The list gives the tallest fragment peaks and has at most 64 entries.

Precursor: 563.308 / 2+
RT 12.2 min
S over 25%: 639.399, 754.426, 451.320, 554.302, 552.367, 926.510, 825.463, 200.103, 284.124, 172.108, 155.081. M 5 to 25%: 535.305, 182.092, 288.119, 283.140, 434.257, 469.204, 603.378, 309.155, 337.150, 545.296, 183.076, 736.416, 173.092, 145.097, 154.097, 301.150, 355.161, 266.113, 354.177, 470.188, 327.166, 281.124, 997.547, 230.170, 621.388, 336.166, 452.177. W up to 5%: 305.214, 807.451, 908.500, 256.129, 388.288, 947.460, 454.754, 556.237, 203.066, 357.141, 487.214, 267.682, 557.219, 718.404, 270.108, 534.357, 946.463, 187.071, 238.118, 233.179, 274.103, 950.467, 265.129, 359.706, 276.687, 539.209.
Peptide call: QATADSTK(+304.21), 99%
Mods: a TMTpro tag on K8; Chemical formula: C40[13C]7H81N11[15N]2O18; Calculated monoisotopic mass: 1124.5998 Da; Share of listed intensity explained: 81%; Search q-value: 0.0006; Protein: Reticulon (Rtn1, A3QM89); Protein positions: 47-54; Order not shown by the fragments: none
Peak annotations: y3 639.399 | y4 754.426 | y1 451.320 | precursor-H2O++ 554.302 | y2 552.367 | y6 926.510 | y5 825.463 | b2 200.103 | b3-NH3 284.124 | a2 172.108 | internal AT-H2O 155.081 | b2-H2O 182.092 | internal TAD 288.119 | b3-H2O 283.140 | b5-H2O 469.204 | b2-NH3 183.076 | y4-H2O 736.416 | internal AT 173.092 | internal AT-CO 145.097 | b3 301.150 | b4-NH3 355.161 | b4-H2O 354.177 | b5-NH3 470.188 | y7 997.547 | y3-H2O 621.388 | whole tag 305.214 | y5-H2O 807.451 | y6-H2O 908.500 | y6-H2O++ 454.754 | b6-H2O 556.237 | internal DS 203.066 | b5 487.214 | b6-NH3 557.219 | internal TAD-H2O 270.108 | y2-H2O 534.357 | internal AD 187.071 | internal ADS 274.103

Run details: The biological material was derived from Mus musculus. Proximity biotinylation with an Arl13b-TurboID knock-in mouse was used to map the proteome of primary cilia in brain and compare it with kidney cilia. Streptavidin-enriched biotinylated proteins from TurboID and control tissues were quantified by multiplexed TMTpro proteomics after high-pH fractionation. Sample details: extract: streptavidin-enriched biotinylated proteins; fraction: fraction 1. Enzyme used for proteolysis: trypsin. Ion dissociation was performed by HCD.